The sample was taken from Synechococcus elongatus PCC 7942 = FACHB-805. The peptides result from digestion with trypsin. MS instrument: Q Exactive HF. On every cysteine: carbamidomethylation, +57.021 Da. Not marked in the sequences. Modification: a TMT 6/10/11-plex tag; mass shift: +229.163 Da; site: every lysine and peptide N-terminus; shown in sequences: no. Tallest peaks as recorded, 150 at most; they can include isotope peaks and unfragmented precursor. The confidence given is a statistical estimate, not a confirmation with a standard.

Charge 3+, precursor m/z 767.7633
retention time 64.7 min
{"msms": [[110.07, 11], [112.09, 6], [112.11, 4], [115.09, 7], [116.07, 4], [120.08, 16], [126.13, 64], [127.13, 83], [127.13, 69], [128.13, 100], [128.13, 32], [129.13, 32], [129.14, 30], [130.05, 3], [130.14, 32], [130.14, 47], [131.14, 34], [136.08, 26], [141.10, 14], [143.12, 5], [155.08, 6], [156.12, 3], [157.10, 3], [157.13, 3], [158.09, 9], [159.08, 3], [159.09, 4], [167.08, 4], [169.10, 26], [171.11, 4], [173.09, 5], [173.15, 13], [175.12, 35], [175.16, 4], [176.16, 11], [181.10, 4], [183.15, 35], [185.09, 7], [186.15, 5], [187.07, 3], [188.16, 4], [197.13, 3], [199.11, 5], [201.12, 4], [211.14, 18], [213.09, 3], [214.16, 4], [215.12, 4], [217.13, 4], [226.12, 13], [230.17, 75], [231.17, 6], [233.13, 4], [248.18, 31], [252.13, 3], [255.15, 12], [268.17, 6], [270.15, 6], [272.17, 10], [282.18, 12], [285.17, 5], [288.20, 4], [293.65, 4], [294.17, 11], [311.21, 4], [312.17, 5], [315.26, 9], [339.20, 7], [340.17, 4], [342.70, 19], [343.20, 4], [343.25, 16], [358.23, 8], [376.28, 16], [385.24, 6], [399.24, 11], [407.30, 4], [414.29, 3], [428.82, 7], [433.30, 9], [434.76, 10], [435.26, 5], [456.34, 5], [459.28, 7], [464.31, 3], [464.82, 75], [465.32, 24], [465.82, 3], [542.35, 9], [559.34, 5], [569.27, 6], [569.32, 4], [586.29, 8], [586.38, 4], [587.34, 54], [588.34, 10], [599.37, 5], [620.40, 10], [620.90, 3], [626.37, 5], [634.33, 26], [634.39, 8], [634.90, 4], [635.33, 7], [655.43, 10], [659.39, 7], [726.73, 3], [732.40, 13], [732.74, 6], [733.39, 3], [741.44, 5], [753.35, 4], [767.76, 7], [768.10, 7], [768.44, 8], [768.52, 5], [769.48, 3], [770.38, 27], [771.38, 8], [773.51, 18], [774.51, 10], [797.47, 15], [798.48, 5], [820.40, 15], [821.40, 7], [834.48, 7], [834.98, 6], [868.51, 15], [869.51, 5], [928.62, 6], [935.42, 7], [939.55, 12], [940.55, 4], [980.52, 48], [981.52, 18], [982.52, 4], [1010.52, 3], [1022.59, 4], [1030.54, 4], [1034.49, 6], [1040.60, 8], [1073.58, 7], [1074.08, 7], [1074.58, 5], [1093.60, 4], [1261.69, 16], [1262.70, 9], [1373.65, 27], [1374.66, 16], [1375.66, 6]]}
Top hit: QTQPLAATPALPLPSPQGER (high, 99%)
Error: -0.5 ppm
Intensity explained: 53%
Organism: Synechococcus elongatus
Precursor neutral mass: 2300.268 Da
Explained peaks: y1 = 175.12, y3^2 = 181.10, y5 = 586.29, y5^2 = 293.65, y7 = 770.38, y9 = 980.52, y10 = 1093.60, y12 = 1261.69, b1 = 358.23, b2 = 459.28, b3 = 587.34, b5 = 797.47, b6 = 868.51, b7 = 939.55, b8 = 1040.60, y1-NH3 = 158.09, y5-NH3 = 569.27, y7-NH3 = 753.35, b3-H2O = 569.32, b8-H2O = 1022.59, a3 = 559.34, a5 = 769.48, prec^3 = 767.76, internal-ATP-H2O = 252.13, internal-ATP = 270.15, internal-PLA = 282.18, internal-QPL = 339.20, R-NH3 immonium = 112.09, whole tag = 230.17, reporter = 126.13, reporter = 127.13, reporter = 127.13, reporter = 128.13, reporter = 128.13, reporter = 129.13, reporter = 129.14, reporter = 130.14, reporter = 130.14, reporter = 131.14, whole tag M+1 = 231.17, b3 M+1 = 588.34, prec^3 M+1 = 768.10, prec^3 M+2 = 768.44, y7 M+1 = 771.38, b5 M+1 = 798.48, b6 M+1 = 869.51, b7 M+1 = 940.55, y9 M+1 = 981.52, y9 M+2 = 982.52, y12 M+1 = 1262.70